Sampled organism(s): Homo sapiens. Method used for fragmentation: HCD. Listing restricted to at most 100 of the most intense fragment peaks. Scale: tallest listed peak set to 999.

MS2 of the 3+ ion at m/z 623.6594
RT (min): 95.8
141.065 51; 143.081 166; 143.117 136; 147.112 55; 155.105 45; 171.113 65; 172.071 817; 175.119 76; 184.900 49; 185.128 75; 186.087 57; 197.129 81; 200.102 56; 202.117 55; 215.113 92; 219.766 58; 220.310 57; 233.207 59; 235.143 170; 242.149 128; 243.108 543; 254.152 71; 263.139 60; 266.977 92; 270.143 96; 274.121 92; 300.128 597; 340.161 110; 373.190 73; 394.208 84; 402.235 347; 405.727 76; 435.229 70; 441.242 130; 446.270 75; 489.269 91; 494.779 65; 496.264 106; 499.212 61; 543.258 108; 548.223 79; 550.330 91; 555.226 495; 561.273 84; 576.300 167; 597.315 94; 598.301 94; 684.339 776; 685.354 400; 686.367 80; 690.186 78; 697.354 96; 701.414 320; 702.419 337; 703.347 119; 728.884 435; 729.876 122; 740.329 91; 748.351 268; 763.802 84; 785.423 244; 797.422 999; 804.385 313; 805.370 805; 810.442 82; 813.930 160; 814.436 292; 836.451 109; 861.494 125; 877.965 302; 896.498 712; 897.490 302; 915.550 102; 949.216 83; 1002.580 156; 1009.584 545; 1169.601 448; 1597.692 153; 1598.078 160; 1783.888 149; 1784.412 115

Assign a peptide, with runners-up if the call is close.
1. [+43.0058]-AGAGLSSLC[+57.0215]LVLSTRPHS, 99%

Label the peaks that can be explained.
143.117 is internal-GL-CO; 171.113 is internal-GL; 172.071 is b2; 186.087 is internal-GAG; 215.113 is a3; 242.149 is internal-AGL; 243.108 is b3; 274.121 is internal-LC[+57.0215]; 300.128 is b4; 340.161 is y3; 373.190 is internal-C[+57.0215]LV; 496.264 is y4; 576.300 is y10-H2O 2+; 597.315 is y5; 684.339 is y6; 685.354 is y12 2+; 728.884 is y13 2+; 785.423 is y14 2+; 797.422 is y7; 813.930 is b16 2+; 814.436 is b16 2+ isotope; 877.965 is y17 2+; 896.498 is y8; 1009.584 is y9; 1169.601 is y10

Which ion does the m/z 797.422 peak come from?
That peak, m/z 797.422, is y7: the last 7 residues (LSTRPHS), charge 1+.